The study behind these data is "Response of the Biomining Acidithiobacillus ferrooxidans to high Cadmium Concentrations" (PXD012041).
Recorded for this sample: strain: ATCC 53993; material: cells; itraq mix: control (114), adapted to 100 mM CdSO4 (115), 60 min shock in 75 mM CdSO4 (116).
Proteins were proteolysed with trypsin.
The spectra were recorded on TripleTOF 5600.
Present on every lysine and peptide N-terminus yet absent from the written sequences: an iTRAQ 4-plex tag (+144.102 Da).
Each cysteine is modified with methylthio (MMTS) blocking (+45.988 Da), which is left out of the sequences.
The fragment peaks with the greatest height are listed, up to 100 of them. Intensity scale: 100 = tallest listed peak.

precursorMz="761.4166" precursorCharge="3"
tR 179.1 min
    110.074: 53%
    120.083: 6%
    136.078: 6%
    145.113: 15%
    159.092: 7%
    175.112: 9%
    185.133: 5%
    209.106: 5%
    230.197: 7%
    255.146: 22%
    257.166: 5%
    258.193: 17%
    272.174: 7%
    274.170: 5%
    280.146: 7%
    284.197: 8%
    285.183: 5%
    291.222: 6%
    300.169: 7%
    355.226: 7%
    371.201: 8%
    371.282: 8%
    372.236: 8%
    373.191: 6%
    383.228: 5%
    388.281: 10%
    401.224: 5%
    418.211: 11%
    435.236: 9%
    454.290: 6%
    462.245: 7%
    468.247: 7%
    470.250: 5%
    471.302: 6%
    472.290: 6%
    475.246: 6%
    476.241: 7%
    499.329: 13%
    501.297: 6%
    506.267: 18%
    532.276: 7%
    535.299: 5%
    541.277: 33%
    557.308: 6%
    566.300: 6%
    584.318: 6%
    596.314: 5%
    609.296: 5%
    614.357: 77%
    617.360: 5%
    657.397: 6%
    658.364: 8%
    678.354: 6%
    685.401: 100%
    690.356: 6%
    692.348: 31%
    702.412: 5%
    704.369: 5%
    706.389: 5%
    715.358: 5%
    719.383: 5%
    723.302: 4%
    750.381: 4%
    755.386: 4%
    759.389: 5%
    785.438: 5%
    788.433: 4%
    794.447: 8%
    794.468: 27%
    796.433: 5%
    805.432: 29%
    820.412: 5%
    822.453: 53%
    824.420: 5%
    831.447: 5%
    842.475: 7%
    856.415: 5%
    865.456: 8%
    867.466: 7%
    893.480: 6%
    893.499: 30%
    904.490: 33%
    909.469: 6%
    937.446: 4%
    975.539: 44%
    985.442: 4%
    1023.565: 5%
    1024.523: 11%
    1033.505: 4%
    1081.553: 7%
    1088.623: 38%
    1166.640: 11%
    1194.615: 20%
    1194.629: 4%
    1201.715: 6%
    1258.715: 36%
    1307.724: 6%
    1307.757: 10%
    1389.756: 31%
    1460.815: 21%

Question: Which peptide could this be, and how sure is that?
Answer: IIQDAHAMGLLAVIWAYPR
Reliability: 0.99
Other contenders: none close

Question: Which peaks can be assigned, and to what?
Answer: 272.17 (y2), 435.24 (y3), 506.27 (y4), 692.35 (y5), 805.43 (y6), 904.49 (y7), 975.54 (y8), 1088.62 (y9), 1201.72 (y10), 1258.72 (y11), 1389.76 (y12), 1460.82 (y13), 258.19 (b1), 371.28 (b2), 499.33 (b3), 614.36 (b4), 685.40 (b5), 822.45 (b6), 893.50 (b7), 1024.52 (b8), 1081.55 (b9), 541.28 (b9++), 1194.63 (b10), 1307.72 (b11), 255.15 (y2-NH3), 418.21 (y3-NH3), 532.28 (b9-H2O++), 230.20 (a1), 657.40 (a5), 1166.64 (a10), 284.20 (int(GLL)), 300.17 (int(IW)), 373.19 (int(AMGL)), 110.07 (imm(H)), 136.08 (imm(Y)), 159.09 (imm(W))

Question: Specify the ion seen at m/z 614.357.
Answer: What appears at m/z 614.357 is b4, namely the first 4 residues (IIQD), charge 1+.